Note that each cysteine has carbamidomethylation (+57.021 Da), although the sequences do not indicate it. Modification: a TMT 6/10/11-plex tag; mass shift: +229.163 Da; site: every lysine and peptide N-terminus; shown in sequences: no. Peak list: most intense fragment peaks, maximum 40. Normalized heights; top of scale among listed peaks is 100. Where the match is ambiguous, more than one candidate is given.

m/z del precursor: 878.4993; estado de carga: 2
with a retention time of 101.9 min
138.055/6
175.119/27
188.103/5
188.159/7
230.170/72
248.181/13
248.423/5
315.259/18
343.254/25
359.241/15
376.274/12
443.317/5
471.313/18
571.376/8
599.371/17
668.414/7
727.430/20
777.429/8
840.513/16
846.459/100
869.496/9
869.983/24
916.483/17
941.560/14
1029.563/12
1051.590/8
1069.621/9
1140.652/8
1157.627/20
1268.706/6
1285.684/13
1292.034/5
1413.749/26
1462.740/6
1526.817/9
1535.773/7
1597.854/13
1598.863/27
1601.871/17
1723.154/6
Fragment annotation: y1 +R at 175.119, y3 +AL at 359.241, y8 at 916.483, y9 +L at 1029.563, y10 +Q at 1157.627, y11 +Q at 1285.684, y12 +Q at 1413.749, b1 +L at 343.254, b2 +Q at 471.313, b3 +Q at 599.371, b4 +Q at 727.430, b5 +L at 840.513, b6 +T at 941.560, b7 +Q at 1069.621, b8 +A at 1140.652, b9 +Q at 1268.706, a1 at 315.259, a2 at 443.317, a3 at 571.376, precursor-H2O++ at 869.496, precursor-NH3++ at 869.983, intact tag at 230.170
Candidate: LQQQLTQAQEALR
Estimated confidence: confident, 99%
Calculated mass: 1754.9842 Da | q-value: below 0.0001 | From protein: Transducin beta like 2 (TBL2, A0ABI8A5C6) | Position in protein: 427-439 | Residues the ladder does not order: A11-L12

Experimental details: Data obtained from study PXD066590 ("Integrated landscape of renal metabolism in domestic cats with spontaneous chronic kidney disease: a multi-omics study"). Taxon: Felis catus. Sample details: material: kidney cortex. Protease used: trypsin. The peptides were measured on Orbitrap Fusion Lumos.